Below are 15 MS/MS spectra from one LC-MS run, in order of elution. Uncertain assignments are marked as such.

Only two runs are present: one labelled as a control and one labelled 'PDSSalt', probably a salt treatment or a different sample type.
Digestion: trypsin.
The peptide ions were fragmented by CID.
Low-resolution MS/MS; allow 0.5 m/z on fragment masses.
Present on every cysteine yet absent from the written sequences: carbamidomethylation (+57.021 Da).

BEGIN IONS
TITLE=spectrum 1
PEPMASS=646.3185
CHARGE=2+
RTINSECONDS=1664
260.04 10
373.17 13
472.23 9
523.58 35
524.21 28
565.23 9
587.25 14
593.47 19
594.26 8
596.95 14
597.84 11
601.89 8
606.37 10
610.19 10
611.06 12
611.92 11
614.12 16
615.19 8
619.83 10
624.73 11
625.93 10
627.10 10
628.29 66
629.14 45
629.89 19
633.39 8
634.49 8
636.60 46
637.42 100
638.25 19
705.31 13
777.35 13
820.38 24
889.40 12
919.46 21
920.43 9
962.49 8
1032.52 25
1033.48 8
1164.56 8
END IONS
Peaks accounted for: 705.31 y7; 820.38 y8; 919.46 y9; 1032.52 y10; 260.04 b2; 373.17 b3; 472.23 b4; 587.25 b5; 637.42 precursor-18^2+; 920.43 y9 iso1; 1033.48 y10 iso1
First choice: CVLVDTQASGNK [high, 90%]
Modified residues: only the fixed ones | Error: -1.0 ppm | Backbone bonds with an ion: 4 of 11 | Order taken from the database: C1-V2, T6-K12

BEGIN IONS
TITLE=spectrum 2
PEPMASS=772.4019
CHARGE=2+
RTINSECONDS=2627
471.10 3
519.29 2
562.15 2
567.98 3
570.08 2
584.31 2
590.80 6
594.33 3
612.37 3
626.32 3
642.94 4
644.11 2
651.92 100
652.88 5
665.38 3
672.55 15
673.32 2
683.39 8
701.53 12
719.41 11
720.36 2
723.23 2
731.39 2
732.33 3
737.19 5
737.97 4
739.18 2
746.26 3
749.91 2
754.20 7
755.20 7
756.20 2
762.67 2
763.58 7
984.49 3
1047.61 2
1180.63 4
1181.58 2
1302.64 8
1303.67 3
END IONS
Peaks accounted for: 519.29 y5; 719.41 y7; 1302.64 y13; 651.92 y13^2+; 701.53 y14^2+ or y7-18; 763.58 precursor-18^2+; 720.36 y7 iso1; 1303.67 y13 iso1
First choice: AAVPNGSDITVSAVDK [high, 90%]
Modified residues: none | Error: +0.2 ppm | Backbone bonds with an ion: 3 of 15 | Order taken from the database: A1-V3, P4-I9, T10-V11, S12-K16

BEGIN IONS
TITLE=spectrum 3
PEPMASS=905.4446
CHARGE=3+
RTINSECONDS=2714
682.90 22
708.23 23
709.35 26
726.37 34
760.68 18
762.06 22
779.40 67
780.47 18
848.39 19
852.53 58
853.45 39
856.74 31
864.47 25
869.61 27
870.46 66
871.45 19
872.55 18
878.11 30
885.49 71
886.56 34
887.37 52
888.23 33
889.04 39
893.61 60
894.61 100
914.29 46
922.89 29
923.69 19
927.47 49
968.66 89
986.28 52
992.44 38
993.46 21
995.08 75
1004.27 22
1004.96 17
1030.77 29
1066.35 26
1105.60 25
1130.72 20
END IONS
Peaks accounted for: 708.23 y7; 779.40 y8; 992.44 y10; 1105.60 y11; 682.90 y14^2+; 894.61 y18^2+; 922.89 y19^2+; 995.08 y21^2+; 1030.77 y22^2+; 1066.35 y23^2+; 1130.72 y24^2+; 726.37 b8; 870.46 b10; 927.47 b11; 968.66 b21^2+; 1004.27 b22^2+; 709.35 b8-17; 780.47 y8 iso1; 871.45 b10 iso1; 993.46 y10 iso1
First choice: ALAAQEAAGSGPPTQGTTINVADSSGNTK [high, 90%]
Modified residues: none | Error: -1.3 ppm | Backbone bonds with an ion: 11 of 28 | Order taken from the database: A1-Q5, G9-S10, P12-Q15, G16-T18, N20-V21, D23-K29

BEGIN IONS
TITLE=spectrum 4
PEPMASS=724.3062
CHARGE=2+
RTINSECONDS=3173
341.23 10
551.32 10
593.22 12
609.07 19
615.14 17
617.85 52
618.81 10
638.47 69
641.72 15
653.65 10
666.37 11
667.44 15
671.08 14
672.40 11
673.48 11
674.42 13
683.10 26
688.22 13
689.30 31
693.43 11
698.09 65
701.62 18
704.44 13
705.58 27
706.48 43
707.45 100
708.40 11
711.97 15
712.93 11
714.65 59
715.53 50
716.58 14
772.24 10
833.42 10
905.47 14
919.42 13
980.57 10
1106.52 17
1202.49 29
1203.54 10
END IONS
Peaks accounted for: 615.14 y5; 1202.49 y10; 667.44 y11^2+; 833.42 b7; 1203.54 y10 iso1
First choice: NMDEDEVFSYAK [high, 90%]
Modified residues: none | Error: +0.4 ppm | Backbone bonds with an ion: 3 of 11 | Order taken from the database: D3-V7, F8-K12

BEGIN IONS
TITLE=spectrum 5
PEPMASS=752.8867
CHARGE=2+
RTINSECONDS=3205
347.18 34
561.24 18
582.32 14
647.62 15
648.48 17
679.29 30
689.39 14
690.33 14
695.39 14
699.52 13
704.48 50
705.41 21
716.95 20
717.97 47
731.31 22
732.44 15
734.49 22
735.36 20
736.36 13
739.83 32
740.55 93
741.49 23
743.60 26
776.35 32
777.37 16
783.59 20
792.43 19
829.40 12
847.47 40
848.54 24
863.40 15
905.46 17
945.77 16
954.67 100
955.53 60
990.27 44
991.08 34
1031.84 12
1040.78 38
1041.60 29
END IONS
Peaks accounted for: 679.29 y7; 792.43 y8; 863.40 y9; 695.39 b8-18
First choice: ALESAGLALGSDAMAK [high, 90%]
Modified residues: none | Error: -1.0 ppm | Backbone bonds with an ion: 3 of 15 | Order taken from the database: A1-L7, G10-K16

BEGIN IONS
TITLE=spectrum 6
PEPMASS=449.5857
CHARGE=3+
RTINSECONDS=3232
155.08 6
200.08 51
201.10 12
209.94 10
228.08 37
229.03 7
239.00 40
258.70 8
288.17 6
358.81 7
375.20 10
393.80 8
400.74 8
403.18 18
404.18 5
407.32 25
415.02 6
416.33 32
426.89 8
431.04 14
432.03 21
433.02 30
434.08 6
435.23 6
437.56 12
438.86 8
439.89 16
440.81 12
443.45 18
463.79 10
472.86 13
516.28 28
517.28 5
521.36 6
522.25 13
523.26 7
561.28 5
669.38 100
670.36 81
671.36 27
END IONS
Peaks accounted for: 288.17 y2; 403.18 y3; 358.81 y6^2+; 472.86 b8^2+; 463.79 b8-18^2+; 521.36 b9-18^2+; 407.32 b7-18^2+ or y7-18^2+; 416.33 y7^2+ or b7^2+; 516.28 y4 or b4; 404.18 y3 iso1
First choice: RPYVDSLIDLR [high, 95%]
Modified residues: none | Error: -0.1 ppm | Backbone bonds with an ion: 3 of 10 | Order taken from the database: R1-D5, S6-I8, L10-R11

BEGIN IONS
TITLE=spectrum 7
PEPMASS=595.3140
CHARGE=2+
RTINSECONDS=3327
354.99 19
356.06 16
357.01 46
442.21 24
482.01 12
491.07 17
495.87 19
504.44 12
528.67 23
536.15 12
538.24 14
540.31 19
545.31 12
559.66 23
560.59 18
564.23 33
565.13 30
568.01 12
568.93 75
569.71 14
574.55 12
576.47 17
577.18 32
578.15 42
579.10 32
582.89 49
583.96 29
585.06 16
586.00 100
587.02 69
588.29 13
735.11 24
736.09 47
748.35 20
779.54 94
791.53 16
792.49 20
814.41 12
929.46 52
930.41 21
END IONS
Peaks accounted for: 442.21 y4; 814.41 y8; 929.46 y9; 748.35 b7; 586.00 precursor-18^2+; 930.41 y9 iso1
First choice: LFDGSDIGPIR [high, 90%]
Modified residues: none | Error: -0.4 ppm | Backbone bonds with an ion: 3 of 10 | Order taken from the database: L1-F2, G4-I7, G8-R11

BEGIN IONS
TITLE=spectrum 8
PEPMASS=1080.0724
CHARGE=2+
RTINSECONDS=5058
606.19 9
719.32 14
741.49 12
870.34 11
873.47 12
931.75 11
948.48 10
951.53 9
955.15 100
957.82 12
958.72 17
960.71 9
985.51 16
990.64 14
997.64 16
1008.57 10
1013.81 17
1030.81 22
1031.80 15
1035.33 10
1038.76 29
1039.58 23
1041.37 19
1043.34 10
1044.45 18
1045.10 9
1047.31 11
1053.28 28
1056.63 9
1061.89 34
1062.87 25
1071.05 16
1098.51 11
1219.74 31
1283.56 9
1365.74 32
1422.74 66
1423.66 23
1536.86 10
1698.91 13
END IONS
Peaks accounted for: 741.49 y6; 870.34 y7; 985.51 y8; 1098.51 y9; 1365.74 y12; 1422.74 y13; 1698.91 y15; 955.15 y17^2+; 948.48 b9; 719.32 b6-18; 873.47 b8-18; 606.19 b5-18 or y10^2+; 1071.05 precursor-18^2+; 1423.66 y13 iso1
First choice: SYPIYIGPGLLDEPDLLQR [very high, 99%]
Modified residues: none | Error: -0.4 ppm | Backbone bonds with an ion: 9 of 18 | Order taken from the database: S1-Y2, P3-I4, Y5-I6, P8-G9, P14-R19

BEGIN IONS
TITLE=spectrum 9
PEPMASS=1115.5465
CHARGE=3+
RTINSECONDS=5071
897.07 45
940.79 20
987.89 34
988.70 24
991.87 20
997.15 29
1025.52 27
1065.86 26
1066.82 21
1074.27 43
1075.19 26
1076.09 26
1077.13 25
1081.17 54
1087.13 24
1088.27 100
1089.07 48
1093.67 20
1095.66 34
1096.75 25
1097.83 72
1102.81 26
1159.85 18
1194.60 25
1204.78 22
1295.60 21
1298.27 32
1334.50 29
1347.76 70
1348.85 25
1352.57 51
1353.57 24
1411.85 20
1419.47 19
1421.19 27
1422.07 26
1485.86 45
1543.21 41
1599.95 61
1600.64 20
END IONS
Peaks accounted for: 1194.60 y10; 1295.60 y11; 1352.57 y12; 897.07 b18^2+; 940.79 b19^2+; 997.15 b20^2+; 1025.52 b21^2+; 1298.27 b26^2+; 1347.76 b27^2+; 1421.19 b28^2+; 1485.86 b29^2+; 1543.21 b30^2+; 1599.95 b31^2+; 1353.57 y12 iso1
First choice: NTSAEVIQHGACLGLGLASLGTADEEVFEDIK [high, 90%]
Modified residues: only the fixed ones | Error: -2.0 ppm | Backbone bonds with an ion: 11 of 31 | Order taken from the database: N1-A18, A23-E26

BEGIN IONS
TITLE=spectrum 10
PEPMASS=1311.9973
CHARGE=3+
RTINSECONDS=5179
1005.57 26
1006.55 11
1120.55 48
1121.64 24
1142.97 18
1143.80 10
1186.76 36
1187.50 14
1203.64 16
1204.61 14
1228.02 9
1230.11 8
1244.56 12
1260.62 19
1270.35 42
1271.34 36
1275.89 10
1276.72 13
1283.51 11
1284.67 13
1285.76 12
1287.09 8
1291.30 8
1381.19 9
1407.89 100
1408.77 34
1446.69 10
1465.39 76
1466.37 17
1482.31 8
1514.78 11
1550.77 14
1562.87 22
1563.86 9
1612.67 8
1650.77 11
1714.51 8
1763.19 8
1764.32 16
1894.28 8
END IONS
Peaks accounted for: 1203.64 y11; 1446.69 y13; 1142.97 y21^2+; 1186.76 y22^2+; 1407.89 y26^2+; 1465.39 y27^2+; 1514.78 y28^2+; 1005.57 b11; 1120.55 b12; 1562.87 b16; 1244.56 b25^2+; 1763.19 b35^2+; 1612.67 b32-18^2+; 1006.55 b11 iso1; 1121.64 b12 iso1; 1204.61 y11 iso1; 1563.86 b16 iso1
First choice: QAPAPALSVAVDPPTFSPNPESSNIQDPEVDALAVYVK [low, 60%]

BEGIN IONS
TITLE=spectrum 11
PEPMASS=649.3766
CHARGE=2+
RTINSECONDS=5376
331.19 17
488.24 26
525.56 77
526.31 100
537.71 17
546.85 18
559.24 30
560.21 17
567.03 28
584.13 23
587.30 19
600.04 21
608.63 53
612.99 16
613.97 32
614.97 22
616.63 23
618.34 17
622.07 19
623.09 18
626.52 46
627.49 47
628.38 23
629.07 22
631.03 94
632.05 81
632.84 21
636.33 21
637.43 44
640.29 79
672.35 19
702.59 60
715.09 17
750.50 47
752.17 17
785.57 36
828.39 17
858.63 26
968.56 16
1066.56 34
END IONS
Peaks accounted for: 331.19 y3; 559.24 y5; 672.35 y6; 785.57 y7; 626.52 b6; 1066.56 b10; 640.29 precursor-18^2+
First choice: DIQGVLLDLVGR [high, 90%]
Modified residues: none | Error: -1.2 ppm | Backbone bonds with an ion: 5 of 11 | Order taken from the database: D1-V5, D8-L9, G11-R12

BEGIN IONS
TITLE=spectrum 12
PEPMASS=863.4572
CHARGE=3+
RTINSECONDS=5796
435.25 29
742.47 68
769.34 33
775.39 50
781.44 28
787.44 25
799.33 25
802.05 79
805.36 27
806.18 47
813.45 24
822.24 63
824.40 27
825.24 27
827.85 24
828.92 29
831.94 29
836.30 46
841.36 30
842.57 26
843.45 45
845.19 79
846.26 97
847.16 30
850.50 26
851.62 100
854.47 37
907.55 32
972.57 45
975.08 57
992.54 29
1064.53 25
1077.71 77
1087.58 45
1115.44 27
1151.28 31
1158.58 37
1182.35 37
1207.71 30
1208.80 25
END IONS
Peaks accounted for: 435.25 y3; 972.57 y8; 1087.58 y9; 1158.58 y10; 975.08 y17^2+; 1077.71 b20^2+; 1151.28 b21^2+; 1207.71 b22^2+; 742.47 b14-18^2+
First choice: LVEPSNQSVDIFTADPVDLIFIR [high, 90%]
Modified residues: none | Error: -1.4 ppm | Backbone bonds with an ion: 7 of 22 | Order taken from the database: L1-N6, Q7-T13, P16-I20

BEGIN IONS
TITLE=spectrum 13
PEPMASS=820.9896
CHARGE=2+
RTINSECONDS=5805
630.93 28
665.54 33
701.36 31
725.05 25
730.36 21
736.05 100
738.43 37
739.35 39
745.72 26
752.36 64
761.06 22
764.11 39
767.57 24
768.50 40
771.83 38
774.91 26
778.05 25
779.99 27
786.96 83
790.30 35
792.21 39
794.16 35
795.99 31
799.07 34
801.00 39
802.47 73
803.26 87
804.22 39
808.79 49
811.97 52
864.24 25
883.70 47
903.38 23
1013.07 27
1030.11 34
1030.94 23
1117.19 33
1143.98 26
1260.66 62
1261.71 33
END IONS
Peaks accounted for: 790.30 y7; 903.38 y8; 1260.66 y11; 630.93 y11^2+; 736.05 y13^2+; 738.43 b7; 811.97 precursor-18^2+; 1261.71 y11 iso1
First choice: VAPLPFLLSSLLQSR [high, 90%]
Modified residues: none | Error: -0.9 ppm | Backbone bonds with an ion: 4 of 14 | Order taken from the database: V1-A2, P3-L4, P5-L7, S9-R15

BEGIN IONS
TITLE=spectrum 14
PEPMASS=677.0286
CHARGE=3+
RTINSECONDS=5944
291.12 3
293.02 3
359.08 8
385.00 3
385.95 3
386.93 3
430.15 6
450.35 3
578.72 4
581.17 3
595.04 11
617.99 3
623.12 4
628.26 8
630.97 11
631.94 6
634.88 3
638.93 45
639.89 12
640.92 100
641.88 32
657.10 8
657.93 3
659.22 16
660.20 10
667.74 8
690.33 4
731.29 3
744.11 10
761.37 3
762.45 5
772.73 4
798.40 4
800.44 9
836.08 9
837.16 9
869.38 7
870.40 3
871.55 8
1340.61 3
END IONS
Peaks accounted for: 359.08 y3; 430.15 y4; 690.33 y6; 761.37 y7; 628.26 b7; 798.40 b9; 869.38 b10; 634.88 b15^2+; 744.11 b17^2+; 800.44 b18^2+; 836.08 b19^2+; 871.55 b20^2+; 870.40 b10 iso1
First choice: AADVEAAGLAAADAAAFLAALR [high, 90%]
Modified residues: none | Error: -0.0 ppm | Backbone bonds with an ion: 9 of 21 | Order taken from the database: A1-A7, G8-L9, A11-A15, L21-R22

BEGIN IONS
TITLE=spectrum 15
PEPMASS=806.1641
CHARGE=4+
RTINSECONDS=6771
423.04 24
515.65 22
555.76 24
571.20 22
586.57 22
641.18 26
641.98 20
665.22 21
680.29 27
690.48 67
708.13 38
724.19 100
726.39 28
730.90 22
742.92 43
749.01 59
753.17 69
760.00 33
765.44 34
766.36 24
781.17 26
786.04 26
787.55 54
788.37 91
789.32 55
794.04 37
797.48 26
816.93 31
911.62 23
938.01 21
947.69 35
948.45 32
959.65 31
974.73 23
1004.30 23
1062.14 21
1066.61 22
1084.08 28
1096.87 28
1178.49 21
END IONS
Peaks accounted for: 690.48 y6; 911.62 y17^2+; 1096.87 y21^2+; 938.01 y18-18^2+; 786.04 b18-18^2+
First choice: SLSDLAGGGSALGNEASTFLDIAAQNAVTVMLK [low, 60%]